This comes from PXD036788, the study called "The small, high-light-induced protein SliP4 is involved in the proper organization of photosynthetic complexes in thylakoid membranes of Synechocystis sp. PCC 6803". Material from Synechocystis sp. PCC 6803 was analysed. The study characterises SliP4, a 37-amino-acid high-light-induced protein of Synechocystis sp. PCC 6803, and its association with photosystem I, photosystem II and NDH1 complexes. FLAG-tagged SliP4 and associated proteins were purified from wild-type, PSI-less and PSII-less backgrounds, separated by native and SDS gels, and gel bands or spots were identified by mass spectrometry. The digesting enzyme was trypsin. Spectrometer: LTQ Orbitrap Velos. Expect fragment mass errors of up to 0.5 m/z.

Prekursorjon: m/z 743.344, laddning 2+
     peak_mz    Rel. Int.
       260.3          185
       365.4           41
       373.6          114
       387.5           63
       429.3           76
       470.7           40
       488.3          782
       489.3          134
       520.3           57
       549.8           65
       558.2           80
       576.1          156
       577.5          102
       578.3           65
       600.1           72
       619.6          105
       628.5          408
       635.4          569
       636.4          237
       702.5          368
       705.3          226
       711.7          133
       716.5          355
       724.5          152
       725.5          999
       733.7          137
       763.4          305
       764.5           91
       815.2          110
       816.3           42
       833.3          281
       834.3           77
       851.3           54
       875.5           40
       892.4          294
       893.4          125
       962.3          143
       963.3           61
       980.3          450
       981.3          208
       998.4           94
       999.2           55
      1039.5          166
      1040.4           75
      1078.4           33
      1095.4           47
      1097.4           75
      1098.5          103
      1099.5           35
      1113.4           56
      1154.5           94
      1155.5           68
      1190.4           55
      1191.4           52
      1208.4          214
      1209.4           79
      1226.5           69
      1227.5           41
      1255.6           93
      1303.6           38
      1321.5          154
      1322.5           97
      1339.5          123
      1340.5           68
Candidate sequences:
- ETTDM(ox)EQFN(deam)LLK - 99%
PTMs: oxidation on M5 and deamidation on N9
Elemental formula: C63H100N14O25S
Calculated monoisotopic mass: 1484.6705 Da
Share of listed intensity explained: 54%
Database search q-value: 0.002
Protein: NAD(P)H-quinone oxidoreductase subunit 4L (ndhE, P26524)
Taxon: Synechocystis sp.
Neutral mass: 1484.673 Da
Order not fixed by the main ion series: E1-T2
Annotation:
- y2, 260.3
- b4-H2O, 429.3
- y4, 488.3
- y4 13C, 489.3
- y8++, 520.3
- b5-H2O, 576.1
- y10++, 628.5
- y5, 635.4
- y5 13C, 636.4
- b6-H2O, 705.3
- y6, 763.4
- y6 13C, 764.5
- b7-H2O, 833.3
- b7, 851.3
- y7-NH3, 875.5
- y7, 892.4
- y7 13C, 893.4
- b8, 998.4
- b8 13C, 999.2
- y8, 1039.5
- y8 13C, 1040.4
- b9-H2O, 1095.4
- b9, 1113.4
- y9, 1154.5
- y9 13C, 1155.5
- b10-H2O, 1208.4
- b10, 1226.5
- b10 13C, 1227.5
- y10, 1255.6
- b11-H2O, 1321.5
- b11, 1339.5
- b11 13C, 1340.5